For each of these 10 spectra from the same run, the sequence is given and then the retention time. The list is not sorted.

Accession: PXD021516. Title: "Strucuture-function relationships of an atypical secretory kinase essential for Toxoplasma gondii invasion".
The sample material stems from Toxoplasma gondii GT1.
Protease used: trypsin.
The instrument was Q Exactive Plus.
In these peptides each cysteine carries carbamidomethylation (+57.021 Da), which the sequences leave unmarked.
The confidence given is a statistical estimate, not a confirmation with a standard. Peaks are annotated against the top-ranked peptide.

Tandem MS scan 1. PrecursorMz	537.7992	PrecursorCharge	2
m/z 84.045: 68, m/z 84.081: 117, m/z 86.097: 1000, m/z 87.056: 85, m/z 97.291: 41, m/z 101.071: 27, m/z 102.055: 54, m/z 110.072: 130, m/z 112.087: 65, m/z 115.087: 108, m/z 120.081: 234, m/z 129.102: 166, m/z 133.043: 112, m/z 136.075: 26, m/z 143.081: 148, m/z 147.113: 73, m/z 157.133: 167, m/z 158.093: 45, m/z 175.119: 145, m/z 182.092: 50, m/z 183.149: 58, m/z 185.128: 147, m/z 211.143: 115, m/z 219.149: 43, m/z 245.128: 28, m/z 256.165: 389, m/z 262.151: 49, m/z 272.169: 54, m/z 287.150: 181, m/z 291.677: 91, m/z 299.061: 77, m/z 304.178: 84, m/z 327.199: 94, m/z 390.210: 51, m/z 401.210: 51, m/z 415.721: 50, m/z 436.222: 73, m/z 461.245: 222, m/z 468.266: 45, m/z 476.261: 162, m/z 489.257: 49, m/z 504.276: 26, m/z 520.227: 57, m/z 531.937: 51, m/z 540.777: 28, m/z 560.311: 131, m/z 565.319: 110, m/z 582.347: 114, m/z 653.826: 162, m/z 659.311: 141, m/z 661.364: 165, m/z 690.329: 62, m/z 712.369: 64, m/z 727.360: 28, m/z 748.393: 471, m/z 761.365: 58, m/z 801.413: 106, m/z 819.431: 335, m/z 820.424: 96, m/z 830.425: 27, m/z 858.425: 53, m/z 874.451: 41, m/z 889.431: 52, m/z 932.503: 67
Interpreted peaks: immonium Q-NH3 at 84.045, immonium L/I at 86.097, immonium Q at 101.071, immonium R-NH3 at 112.087, a2 at 115.087, b2 at 143.081, AL-CO internal at 157.133, y1-NH3 at 158.093, y1 at 175.119, AL internal at 185.128, y2-NH3 at 245.128, b3 at 256.165, y2 at 262.151, b4 at 327.199, y3 at 390.210, y8-H2O++ at 401.210, y4 at 461.245, y5 at 560.311, y6 at 661.364, y7 at 748.393, y8-H2O at 801.413, y8 at 819.431, y9 at 932.503
Putative peptide: AALASTVAQSR
Estimated probability: 99%
RT: 23.5 min

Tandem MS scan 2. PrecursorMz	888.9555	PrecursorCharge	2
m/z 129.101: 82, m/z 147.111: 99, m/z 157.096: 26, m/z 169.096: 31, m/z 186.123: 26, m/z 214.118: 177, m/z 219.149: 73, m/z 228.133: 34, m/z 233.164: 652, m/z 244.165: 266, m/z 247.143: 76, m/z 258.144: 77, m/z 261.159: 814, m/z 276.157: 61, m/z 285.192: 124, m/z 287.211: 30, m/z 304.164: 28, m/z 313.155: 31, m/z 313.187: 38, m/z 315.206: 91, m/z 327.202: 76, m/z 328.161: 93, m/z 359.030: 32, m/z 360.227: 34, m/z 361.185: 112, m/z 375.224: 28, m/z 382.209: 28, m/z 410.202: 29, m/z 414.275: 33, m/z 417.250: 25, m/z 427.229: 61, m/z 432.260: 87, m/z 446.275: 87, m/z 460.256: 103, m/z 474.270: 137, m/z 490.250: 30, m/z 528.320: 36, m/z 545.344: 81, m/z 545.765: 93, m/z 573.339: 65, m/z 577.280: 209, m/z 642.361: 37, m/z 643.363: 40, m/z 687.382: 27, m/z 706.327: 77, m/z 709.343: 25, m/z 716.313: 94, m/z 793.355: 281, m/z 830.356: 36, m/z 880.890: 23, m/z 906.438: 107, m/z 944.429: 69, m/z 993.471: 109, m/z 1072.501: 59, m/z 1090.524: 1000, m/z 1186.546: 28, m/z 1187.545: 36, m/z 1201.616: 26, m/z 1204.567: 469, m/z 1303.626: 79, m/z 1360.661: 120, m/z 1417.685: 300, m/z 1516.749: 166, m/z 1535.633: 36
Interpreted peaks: y1-H2O at 129.101, y1 at 147.111, VG internal at 157.096, VN-CO internal at 186.123, VN internal at 214.118, FV-CO internal at 219.149, a2 at 233.164, FV internal at 247.143, y2-H2O at 258.144, b2 at 261.159, y2 at 276.157, FVG internal at 304.164, VGGV internal at 313.187, GGVN internal at 328.161, b3 at 360.227, FVGG internal at 361.185, y3 at 375.224, b4 at 417.250, a5 at 446.275, b5 at 474.270, y4 at 490.250, a6 at 545.344, y10++ at 545.765, b6 at 573.339, y5 at 577.280, b7 at 687.382, y6 at 706.327, y14++ at 709.343, y7 at 793.355, y8 at 906.438, y9 at 993.471, y10 at 1090.524, y11-H2O at 1186.546, y11-NH3 at 1187.545, y11 at 1204.567, y12 at 1303.626, y13 at 1360.661, y14 at 1417.685, y15 at 1516.749
Putative peptide: IFVGGVNPSLSESDVEK
Estimated probability: 99%
RT: 40.4 min

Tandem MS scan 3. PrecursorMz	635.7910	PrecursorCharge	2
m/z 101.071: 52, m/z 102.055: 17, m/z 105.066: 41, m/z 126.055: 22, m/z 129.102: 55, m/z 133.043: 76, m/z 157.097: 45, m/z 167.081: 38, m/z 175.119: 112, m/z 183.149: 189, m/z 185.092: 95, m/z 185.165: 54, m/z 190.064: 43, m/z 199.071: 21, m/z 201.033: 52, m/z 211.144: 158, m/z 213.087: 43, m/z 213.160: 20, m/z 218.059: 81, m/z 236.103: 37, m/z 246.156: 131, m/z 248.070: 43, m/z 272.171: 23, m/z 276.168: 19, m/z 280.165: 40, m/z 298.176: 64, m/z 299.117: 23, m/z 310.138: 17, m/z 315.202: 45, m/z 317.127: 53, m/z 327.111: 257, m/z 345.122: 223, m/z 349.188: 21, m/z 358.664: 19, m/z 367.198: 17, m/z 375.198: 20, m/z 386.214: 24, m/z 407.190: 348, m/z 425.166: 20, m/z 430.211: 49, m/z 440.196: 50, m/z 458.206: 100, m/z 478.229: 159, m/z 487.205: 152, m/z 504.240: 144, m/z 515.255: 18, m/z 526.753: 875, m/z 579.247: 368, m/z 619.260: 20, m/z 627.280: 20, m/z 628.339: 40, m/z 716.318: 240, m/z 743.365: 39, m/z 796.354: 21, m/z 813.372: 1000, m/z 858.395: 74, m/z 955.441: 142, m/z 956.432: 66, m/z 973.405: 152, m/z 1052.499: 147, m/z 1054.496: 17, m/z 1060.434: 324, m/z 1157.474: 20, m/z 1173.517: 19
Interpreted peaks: immonium E at 102.055, immonium C(cam) at 133.043, PS-CO internal at 157.097, PS-H2O internal at 167.081, y1 at 175.119, a2 at 183.149, PS internal at 185.092, b2 at 211.144, PD internal at 213.087, y2 at 246.156, SC internal at 248.070, b3-H2O at 280.165, b3 at 298.176, y5++ at 310.138, PSC-H2O internal at 327.111, PSC internal at 345.122, y6++ at 358.664, y3 at 375.198, y7++ at 407.190, a4 at 430.211, b4-H2O at 440.196, b4 at 458.206, y8++ at 487.205, y4 at 504.240, y10++ at 579.247, prec-NH3++ at 627.280, y6 at 716.318, y7 at 813.372, y8 at 973.405, y9 at 1060.434
Putative peptide: LPSCPPDEEAR
Estimated probability: 99%
RT: 24.3 min

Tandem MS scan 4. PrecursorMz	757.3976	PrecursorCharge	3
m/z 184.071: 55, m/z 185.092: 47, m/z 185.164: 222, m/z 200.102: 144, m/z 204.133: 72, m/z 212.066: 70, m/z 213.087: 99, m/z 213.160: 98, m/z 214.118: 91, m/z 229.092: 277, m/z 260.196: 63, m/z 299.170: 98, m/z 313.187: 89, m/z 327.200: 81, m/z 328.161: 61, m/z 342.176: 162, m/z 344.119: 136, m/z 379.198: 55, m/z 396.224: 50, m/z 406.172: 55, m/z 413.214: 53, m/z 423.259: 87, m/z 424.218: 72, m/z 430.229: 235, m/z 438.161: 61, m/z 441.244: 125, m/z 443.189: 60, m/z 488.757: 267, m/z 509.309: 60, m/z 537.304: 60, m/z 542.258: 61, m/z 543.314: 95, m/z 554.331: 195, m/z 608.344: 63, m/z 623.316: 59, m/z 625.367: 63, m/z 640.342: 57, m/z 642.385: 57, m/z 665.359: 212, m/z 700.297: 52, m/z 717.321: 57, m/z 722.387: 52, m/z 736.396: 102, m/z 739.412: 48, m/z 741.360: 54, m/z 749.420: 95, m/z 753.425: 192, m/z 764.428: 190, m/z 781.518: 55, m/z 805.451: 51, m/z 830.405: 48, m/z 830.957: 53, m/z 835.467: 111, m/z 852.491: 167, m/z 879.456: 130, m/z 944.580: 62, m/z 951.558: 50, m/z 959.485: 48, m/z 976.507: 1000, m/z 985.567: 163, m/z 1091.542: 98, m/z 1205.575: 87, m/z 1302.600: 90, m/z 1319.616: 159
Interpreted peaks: DP-CO internal at 185.092, a2 at 185.164, AQ internal at 200.102, DP internal at 213.087, b2 at 213.160, VN internal at 214.118, NN internal at 229.092, y2 at 260.196, NIA internal at 299.170, IAQ internal at 313.187, b3 at 327.200, VNN internal at 328.161, NNI internal at 342.176, NND internal at 344.119, NQY internal at 406.172, NNIA internal at 413.214, y3 at 423.259, b4-NH3 at 424.218, b4 at 441.244, VNND internal at 443.189, y8++ at 488.757, b5-NH3 at 537.304, b5 at 554.331, b6-NH3 at 608.344, b6 at 625.367, y5 at 665.359, PDVNQY internal at 717.321, b7-NH3 at 736.396, b7 at 753.425, y6 at 764.428, b8-NH3 at 835.467, b8 at 852.491, y7 at 879.456, b9 at 951.558, y8-NH3 at 959.485, y8 at 976.507, y9 at 1091.542, y10 at 1205.575, y11-NH3 at 1302.600, y11 at 1319.616
Putative peptide: LVNNIAQVVNNDPDVNQYLK
Estimated probability: 99%
RT: 47.7 min

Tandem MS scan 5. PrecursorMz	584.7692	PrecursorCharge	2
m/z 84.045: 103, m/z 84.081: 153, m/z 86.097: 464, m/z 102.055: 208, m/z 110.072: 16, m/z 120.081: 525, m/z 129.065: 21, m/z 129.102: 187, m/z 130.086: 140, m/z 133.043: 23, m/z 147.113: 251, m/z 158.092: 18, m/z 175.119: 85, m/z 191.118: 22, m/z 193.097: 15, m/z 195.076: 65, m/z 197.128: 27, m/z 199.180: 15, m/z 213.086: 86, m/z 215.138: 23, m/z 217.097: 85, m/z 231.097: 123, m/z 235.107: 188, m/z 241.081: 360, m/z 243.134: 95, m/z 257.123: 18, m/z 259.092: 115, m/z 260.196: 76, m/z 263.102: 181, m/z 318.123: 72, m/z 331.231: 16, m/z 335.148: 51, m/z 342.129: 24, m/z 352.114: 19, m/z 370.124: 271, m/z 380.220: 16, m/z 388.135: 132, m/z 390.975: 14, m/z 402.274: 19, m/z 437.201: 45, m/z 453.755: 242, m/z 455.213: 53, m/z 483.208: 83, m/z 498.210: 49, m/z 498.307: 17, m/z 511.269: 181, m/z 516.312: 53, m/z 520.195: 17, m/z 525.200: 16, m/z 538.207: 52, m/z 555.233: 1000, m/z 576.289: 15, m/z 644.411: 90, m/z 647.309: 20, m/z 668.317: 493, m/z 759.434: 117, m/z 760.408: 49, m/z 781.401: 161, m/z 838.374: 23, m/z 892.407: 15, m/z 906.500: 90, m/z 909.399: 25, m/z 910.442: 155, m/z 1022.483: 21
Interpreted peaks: immonium E-H2O at 84.045, immonium L/I at 86.097, a1 at 102.055, immonium C(cam) at 133.043, y1-NH3 at 158.092, y1 at 175.119, EL-CO internal at 215.138, a2 at 231.097, b2-H2O at 241.081, EL internal at 243.134, b2 at 259.092, y2-NH3 at 318.123, y2 at 335.148, b3-H2O at 370.124, b3 at 388.135, b4-H2O at 483.208, y3 at 498.210, y4-NH3 at 538.207, y4 at 555.233, y5 at 668.317, y6 at 781.401, y7 at 910.442
Putative peptide: EEELIGYCR
Estimated probability: 99%
Likely co-fragmented peptide: FDFDKNAALK, 2+, precursor 584.80. Ions: y1 at 147.113, y2 at 260.196, b2 at 263.102, y3 at 331.231, y5 at 516.312, b4 at 525.200, y6 at 644.411, y7 at 759.434, b7 at 838.374, y8 at 906.500
RT: 33.1 min

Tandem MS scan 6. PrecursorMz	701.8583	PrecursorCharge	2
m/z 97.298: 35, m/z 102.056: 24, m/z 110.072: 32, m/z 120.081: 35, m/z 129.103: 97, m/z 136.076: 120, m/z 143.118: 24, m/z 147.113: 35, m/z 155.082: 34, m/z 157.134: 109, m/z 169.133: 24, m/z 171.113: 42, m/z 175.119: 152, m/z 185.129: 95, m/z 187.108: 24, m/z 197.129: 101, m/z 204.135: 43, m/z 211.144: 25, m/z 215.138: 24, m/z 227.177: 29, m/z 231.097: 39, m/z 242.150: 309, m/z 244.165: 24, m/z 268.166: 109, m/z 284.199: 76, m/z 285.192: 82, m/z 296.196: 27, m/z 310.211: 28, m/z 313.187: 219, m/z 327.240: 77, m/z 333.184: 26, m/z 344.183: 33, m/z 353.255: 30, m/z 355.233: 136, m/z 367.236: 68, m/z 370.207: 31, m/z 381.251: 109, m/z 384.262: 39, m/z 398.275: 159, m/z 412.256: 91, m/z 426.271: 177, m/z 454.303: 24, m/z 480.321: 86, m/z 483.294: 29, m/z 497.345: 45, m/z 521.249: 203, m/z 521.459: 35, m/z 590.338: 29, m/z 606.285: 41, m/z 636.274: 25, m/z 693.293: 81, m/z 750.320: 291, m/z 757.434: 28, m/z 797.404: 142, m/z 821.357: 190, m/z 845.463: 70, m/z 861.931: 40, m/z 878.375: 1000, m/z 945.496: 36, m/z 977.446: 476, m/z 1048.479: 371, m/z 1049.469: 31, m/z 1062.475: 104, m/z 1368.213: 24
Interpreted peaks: GL-CO internal at 143.118, LA-CO internal at 157.134, GL internal at 171.113, y1 at 175.119, LA internal at 185.129, LL internal at 227.177, b3 at 242.150, GLL internal at 284.199, a4 at 327.240, b4 at 355.233, a5 at 398.275, b5 at 426.271, y4 at 521.249, y5 at 636.274, y6 at 693.293, y7 at 750.320, y8 at 821.357, y9 at 878.375, y10 at 977.446, y11 at 1048.479
Putative peptide: AGLLAVGAGGDVCSR
Estimated probability: 99%
RT: 36.4 min

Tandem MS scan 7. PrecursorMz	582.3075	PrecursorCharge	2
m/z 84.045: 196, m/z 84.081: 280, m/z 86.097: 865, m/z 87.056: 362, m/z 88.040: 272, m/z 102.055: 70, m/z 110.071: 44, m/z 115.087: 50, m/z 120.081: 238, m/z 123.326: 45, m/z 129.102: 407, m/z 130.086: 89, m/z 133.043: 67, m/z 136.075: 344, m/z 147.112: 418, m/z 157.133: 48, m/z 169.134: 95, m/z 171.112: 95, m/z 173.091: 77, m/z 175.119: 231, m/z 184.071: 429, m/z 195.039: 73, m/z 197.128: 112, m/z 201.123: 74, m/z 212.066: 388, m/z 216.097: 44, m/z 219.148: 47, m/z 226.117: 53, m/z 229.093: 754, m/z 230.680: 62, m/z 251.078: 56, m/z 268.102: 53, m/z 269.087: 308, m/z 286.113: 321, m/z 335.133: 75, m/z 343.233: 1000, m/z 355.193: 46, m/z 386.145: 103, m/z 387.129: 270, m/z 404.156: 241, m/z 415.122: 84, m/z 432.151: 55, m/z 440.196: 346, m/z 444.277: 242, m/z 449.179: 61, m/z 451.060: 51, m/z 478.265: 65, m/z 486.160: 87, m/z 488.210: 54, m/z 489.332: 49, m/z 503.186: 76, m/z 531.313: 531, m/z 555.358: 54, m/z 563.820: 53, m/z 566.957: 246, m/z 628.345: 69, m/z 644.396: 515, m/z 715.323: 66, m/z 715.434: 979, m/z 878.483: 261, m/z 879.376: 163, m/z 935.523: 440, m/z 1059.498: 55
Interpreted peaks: immonium K-NH3 at 84.081, immonium L/I at 86.097, a1 at 87.056, y1-H2O at 129.102, y1-NH3 at 130.086, immonium Y at 136.075, y1 at 147.112, PV-CO internal at 169.134, PV internal at 197.128, IS internal at 201.123, b2-NH3 at 212.066, b2 at 229.093, b3-H2O at 268.102, b3-NH3 at 269.087, b3 at 286.113, NGY internal at 335.133, y3 at 343.233, b4-NH3 at 432.151, y4 at 444.277, b4 at 449.179, b5-NH3 at 503.186, y5 at 531.313, y6 at 644.396, y7 at 715.434, y9 at 935.523
Putative peptide: NNGYAISTPVK
Estimated probability: 99%
RT: 29.3 min

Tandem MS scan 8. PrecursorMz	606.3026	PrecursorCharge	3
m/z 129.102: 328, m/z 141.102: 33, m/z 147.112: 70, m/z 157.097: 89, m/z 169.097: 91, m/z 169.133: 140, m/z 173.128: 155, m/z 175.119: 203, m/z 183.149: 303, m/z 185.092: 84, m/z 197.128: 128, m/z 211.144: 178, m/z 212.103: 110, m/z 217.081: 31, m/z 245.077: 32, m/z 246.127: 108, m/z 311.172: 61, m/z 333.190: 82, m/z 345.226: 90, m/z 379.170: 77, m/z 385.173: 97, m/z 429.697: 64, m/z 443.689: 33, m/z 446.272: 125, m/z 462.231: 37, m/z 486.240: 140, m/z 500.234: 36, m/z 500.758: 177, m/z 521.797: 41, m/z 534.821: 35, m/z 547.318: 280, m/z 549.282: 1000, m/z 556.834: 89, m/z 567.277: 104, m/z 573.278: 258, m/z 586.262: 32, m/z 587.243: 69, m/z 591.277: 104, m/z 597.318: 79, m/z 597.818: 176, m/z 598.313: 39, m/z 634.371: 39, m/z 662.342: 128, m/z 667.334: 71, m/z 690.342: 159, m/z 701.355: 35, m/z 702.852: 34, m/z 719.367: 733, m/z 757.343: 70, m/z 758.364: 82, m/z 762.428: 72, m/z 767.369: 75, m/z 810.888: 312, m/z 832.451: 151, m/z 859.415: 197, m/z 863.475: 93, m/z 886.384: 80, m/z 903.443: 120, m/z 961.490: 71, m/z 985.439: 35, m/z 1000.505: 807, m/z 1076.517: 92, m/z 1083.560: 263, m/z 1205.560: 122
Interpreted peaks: a2 at 169.133, y1 at 175.119, b2 at 197.128, y3 at 345.226, PSEA internal at 385.173, y4 at 446.272, y5 at 547.318, y16+++ at 573.278, y6 at 662.342, y12++ at 667.334, y7-H2O at 701.355, y13++ at 702.852, y7 at 719.367, y14-H2O++ at 758.364, y14++ at 767.369, y15++ at 810.888, y8 at 832.451, y16++ at 859.415, y9 at 961.490, b9 at 985.439, y10 at 1076.517, y11 at 1205.560
Putative peptide: VPSEAKEDELGDTTGLR
Estimated probability: 99%
RT: 30.2 min

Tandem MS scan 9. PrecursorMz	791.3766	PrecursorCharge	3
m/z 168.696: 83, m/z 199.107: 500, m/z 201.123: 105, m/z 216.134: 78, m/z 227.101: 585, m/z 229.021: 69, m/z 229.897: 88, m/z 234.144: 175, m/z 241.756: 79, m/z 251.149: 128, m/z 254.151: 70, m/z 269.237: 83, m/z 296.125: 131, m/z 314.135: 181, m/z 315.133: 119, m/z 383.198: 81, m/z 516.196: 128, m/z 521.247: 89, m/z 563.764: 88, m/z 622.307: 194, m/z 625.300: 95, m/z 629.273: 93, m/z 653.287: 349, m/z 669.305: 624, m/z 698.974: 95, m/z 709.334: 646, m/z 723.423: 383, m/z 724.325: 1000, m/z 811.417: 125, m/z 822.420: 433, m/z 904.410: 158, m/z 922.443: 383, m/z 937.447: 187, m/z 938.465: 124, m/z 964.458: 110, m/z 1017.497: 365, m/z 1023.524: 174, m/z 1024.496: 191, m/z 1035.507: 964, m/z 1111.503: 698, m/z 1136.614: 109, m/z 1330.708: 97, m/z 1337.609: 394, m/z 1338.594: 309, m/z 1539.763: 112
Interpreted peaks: PT internal at 199.107, LS internal at 201.123, y2-H2O at 216.134, PE internal at 227.101, y2 at 234.144, PES-H2O internal at 296.125, PES internal at 314.135, PESSD internal at 516.196, y5 at 521.247, y6 at 622.307, PESSDL internal at 629.273, b6 at 653.287, y13++ at 669.305, y7 at 709.334, b7 at 724.325, y8 at 822.420, b9-H2O at 904.410, y9 at 937.447, y19++ at 964.458, b10-H2O at 1017.497, b10 at 1035.507, y11 at 1111.503, y13 at 1337.609
Putative peptide: SDLEAHAPTLPESSDLSTASESK
Estimated probability: 99%
RT: 36.2 min

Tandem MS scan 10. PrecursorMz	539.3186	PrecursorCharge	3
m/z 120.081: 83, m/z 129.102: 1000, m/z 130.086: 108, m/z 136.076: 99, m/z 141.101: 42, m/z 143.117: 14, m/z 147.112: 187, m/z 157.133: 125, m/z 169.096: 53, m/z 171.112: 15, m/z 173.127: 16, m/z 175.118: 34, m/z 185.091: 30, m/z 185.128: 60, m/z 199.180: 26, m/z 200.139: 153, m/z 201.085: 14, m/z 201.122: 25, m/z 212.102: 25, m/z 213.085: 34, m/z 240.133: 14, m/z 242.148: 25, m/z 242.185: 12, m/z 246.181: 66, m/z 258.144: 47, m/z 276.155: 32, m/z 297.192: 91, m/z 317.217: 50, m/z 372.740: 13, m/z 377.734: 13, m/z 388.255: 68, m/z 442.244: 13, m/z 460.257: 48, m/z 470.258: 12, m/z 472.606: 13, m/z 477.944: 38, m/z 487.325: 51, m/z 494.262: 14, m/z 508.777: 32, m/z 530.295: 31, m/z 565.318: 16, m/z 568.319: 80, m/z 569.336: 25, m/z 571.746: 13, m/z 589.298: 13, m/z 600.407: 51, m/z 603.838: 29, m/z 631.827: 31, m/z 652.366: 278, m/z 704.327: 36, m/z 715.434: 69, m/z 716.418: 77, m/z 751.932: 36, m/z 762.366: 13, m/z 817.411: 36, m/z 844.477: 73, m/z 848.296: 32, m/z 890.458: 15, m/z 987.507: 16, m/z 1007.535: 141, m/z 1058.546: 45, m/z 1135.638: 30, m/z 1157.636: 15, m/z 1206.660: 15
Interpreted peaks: y1-H2O at 129.102, y1-NH3 at 130.086, immonium Y at 136.076, PA-CO internal at 141.101, VA-CO internal at 143.117, y1 at 147.112, a2 at 157.133, PA internal at 169.096, VA internal at 171.112, b2 at 185.128, AK internal at 200.139, VAA internal at 242.148, y2 at 246.181, AKP internal at 297.192, y3 at 317.217, b7-H2O++ at 377.734, y4 at 388.255, PAKY internal at 460.257, y13+++ at 477.944, y5 at 487.325, b9++ at 508.777, b10++ at 565.318, y10++ at 568.319, PAKYE internal at 589.298, y6 at 600.407, y11++ at 603.838, y12++ at 652.366, PAKYED internal at 704.327, y7 at 715.434, y13++ at 716.418, y14++ at 751.932, y8 at 844.477, y9 at 1007.535, y10 at 1135.638, y11 at 1206.660
Putative peptide: LAKPAKYEDIVAAVK
Estimated probability: 99%
RT: 36.8 min